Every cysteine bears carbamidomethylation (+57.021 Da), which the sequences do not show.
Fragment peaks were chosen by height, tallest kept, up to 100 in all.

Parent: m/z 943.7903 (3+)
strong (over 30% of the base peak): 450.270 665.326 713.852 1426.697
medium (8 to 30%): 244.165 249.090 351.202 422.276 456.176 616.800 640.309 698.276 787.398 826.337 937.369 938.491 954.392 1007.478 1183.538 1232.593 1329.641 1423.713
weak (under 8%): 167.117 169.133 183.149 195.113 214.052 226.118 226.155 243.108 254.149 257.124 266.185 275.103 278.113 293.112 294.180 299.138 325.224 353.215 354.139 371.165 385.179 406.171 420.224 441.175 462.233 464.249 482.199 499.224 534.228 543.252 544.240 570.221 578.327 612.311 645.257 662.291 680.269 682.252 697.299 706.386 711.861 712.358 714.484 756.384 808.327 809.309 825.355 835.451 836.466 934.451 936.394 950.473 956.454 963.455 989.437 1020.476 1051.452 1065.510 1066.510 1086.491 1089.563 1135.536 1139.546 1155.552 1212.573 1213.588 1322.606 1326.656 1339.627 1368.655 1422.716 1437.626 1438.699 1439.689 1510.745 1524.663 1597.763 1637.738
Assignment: (ac)-SYYNQQQPPVGVPPPQGYPPEGYPK
Probability correct: 0.99
Runners-up: n/a
Mods: acetylation on the N-terminus | Calculated mass: 2828.3446 Da | Error: +1.6 ppm | Explained intensity: 69% | Backbone bonds with an ion: 15 of 24 | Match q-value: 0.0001 | Residues the ladder does not order: S1-Y2, P9-V12, G17-Y18, P19-E21, G22-Y23, P24-K25
Ion assignments: {"167.117": "int PP-CO", "195.113": "int PP", "226.118": "int QP", "226.155": "y2-H2O", "243.108": "int NQ", "244.165": "y2", "254.149": "int PVG", "257.124": "int QQ", "275.103": "b2-H2O", "278.113": "int YN", "293.112": "b2", "294.180": "int PPV", "351.202": "int PPVG", "353.215": "int PVGV", "371.165": "int NQQ", "385.179": "int QQQ", "406.171": "int YNQ", "420.224": "int PPPQ", "441.175": "int YYN", "450.270": "int PPVGV", "456.176": "b3", "464.249": "y4", "499.224": "int NQQQ", "534.228": "int YNQQ", "543.252": "int PPQGY", "544.240": "int PPEGY", "570.221": "b4", "616.800": "y11^2", "640.309": "int PPPQGY", "665.326": "y12^2", "680.269": "b5-H2O", "698.276": "b5", "713.852": "y13^2", "787.398": "y7", "808.327": "b6-H2O", "809.309": "b6-NH3", "826.337": "b6", "937.369": "b7-NH3", "938.491": "y18^2", "954.392": "b7", "1007.478": "y9", "1051.452": "b8", "1135.536": "y10", "1232.593": "y11", "1329.641": "y12", "1426.697": "y13", "1597.763": "b14"}

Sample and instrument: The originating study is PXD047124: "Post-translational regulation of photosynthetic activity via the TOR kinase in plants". Sample origin: Nicotiana benthamiana. The sample: material: leaf; treatment: biotin labelling; extract: streptavidin enrichment of biotinylated proteins. Enzyme used for proteolysis: trypsin. The peptide ions were fragmented by HCD; the mass spectrometer was Q Exactive.